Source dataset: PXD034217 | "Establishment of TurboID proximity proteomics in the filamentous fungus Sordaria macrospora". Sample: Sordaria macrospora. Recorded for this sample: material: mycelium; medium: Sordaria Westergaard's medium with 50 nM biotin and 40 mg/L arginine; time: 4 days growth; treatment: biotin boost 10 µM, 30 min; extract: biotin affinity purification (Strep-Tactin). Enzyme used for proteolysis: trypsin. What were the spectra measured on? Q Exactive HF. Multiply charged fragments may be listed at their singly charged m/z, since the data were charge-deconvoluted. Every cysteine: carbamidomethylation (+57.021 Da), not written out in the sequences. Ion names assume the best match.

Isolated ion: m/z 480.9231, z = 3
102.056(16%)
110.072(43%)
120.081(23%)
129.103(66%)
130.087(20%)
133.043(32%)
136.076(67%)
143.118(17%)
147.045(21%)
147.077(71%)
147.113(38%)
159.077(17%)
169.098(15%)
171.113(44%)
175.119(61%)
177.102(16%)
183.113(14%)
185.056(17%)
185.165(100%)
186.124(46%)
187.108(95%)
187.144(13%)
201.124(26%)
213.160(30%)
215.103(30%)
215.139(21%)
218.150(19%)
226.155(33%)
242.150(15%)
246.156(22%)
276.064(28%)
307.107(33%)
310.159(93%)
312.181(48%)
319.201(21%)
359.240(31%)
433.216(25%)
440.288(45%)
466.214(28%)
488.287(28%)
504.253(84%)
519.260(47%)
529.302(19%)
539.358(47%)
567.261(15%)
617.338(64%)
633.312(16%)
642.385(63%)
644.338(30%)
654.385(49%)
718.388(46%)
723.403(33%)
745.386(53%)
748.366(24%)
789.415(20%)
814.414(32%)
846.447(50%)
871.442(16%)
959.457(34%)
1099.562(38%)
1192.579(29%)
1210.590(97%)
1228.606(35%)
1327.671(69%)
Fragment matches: 102.06 is immonium E | 110.07 is immonium H | 129.10 is y1-H2O | 130.09 is y1-NH3 | 147.11 is y1 | 185.17 is a2 | 201.12 is y2-NH3 | 213.16 is b2 | 218.15 is y2 | 319.20 is y3 | 644.34 is y6 | 745.39 is y7 | 1099.56 is y8 | 1210.59 is y9-H2O | 1228.61 is y9 | 1327.67 is y10
First choice: IVEK[Biotin]TSTHTAK
Conf.: fairly high
Other possibilities: none
Elemental formula: C62H105N17O20S; Calculated monoisotopic mass: 1439.7442 Da; Error: +2.2 ppm; Share of listed intensity explained: 29%; Cleavages seen: 8 of 10; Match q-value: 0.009; From protein: Hyaluronan/mRNA-binding protein domain-containing protein (SMACR_05296, A0A8S8ZNC7); Protein's organism: Sordaria macrospora; Precursor neutral mass: 1439.747 Da; Order taken from the database: S6-H8